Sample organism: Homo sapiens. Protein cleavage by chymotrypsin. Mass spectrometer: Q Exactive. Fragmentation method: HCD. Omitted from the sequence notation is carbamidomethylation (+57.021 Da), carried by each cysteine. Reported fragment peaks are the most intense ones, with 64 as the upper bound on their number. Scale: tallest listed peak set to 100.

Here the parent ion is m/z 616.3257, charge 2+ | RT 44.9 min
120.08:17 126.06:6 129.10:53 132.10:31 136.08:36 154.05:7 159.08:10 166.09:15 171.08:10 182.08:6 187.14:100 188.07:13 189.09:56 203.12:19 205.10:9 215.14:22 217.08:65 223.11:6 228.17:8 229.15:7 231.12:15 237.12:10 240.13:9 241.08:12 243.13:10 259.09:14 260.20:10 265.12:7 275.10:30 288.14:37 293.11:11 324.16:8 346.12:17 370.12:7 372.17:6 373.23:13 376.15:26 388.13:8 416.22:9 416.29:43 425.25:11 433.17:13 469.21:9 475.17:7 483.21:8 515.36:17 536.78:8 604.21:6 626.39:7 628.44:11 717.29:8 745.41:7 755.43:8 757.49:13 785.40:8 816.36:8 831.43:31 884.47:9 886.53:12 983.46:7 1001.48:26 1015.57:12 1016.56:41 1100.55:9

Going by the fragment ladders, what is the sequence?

Neutral precursor mass: 1230.637 Da, from m/z 616.3257 at charge 2+.

y ions, from the C-terminus, starting at water plus a proton (19.018):
y1 132.10: +113.08 = L/I
y ion 416.29: +284.19 = a gap, perhaps K + R
y ion 515.36: +99.07 = V
y ion 628.44: +113.08 = L/I
y ion 757.49: +129.05 = E
y ion 886.53: +129.04 = E
y ion 1015.57: +129.04 = E
Interval from the last y ion to the full peptide (MH+): 216.07 = a gap, perhaps D + T, or E + S

The b ladder begins at 1.007 (a proton) and is read from the N-terminus:
b2 217.08: +216.07 = a gap, perhaps D + T, or E + S
b3 346.12: +129.04 = E
b4 475.17: +129.05 = E
b5 604.21: +129.04 = E
b6 717.29: +113.08 = L/I
b7 816.36: +99.07 = V
b9 1001.48: +185.12 = a gap, perhaps G + K
b10 1100.55: +99.07 = V
MH+ minus water minus the last b ion: 113.08 = L/I

So far the sequence reads [gap 216.07]EEELV[gap 185.12]VL, with masses in place of the unread parts. Each L may be isoleucine.

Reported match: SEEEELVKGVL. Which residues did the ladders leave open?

- SE: calculated 216.075, observed 216.07
- KG: calculated 185.116, observed 185.12
The whole peptide comes to 1230.634 Da, against 1230.637 measured.

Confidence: 99%
Fragment assignments: 132.10 y1, 189.09 a2, 217.08 b2, 346.12 b3, 370.12 EEE-H2O internal, 372.17 EEL internal, 388.13 EEE internal, 416.29 y4, 475.17 b4, 515.36 y5, 604.21 b5, 628.44 y6, 717.29 b6, 757.49 y7, 816.36 b7, 886.53 y8, 983.46 b9-H2O, 1001.48 b9, 1015.57 y9, 1100.55 b10